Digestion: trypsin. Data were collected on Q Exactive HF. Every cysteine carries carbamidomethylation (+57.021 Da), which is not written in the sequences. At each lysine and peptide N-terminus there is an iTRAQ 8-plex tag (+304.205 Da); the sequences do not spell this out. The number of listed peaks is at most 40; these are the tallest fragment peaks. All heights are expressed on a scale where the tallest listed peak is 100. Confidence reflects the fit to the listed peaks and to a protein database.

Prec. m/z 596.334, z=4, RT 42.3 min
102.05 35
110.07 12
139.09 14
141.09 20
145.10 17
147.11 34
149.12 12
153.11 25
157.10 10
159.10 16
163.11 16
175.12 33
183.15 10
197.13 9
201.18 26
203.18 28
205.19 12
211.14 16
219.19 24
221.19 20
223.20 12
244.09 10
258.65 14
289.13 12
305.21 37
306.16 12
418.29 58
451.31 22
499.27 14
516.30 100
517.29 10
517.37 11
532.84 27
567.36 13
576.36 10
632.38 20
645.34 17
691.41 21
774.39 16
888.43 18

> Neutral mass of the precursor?
It is 2381.307 Da, since (m/z − 1.00728) × 4 gives that value.

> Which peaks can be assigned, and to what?
102.05	imm(E)
175.12	y1+
183.15	internal PL-CO
211.14	internal PL
244.09	internal NE
258.65	y4++
289.13	y2-NH3+
306.16	y2+
418.29	b1+
499.27	y4-NH3+
516.30	y4+
517.37	b2+
532.84	b4++
567.36	b5-H2O++
576.36	b5++
632.38	b3+
645.34	y5+
691.41	b7++
774.39	y6+
888.43	y7+

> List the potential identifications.
LVDKSTELNEEPLMR
P(correct): 0.99

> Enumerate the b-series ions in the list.
b1, b2, b3, b4, b5 and b7.

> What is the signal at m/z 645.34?
The identity of the m/z 645.34 peak is y5+: the last 5 residues (EPLMR), charge 1+.

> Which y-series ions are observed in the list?
y1, y2, y4, y5, y6 and y7.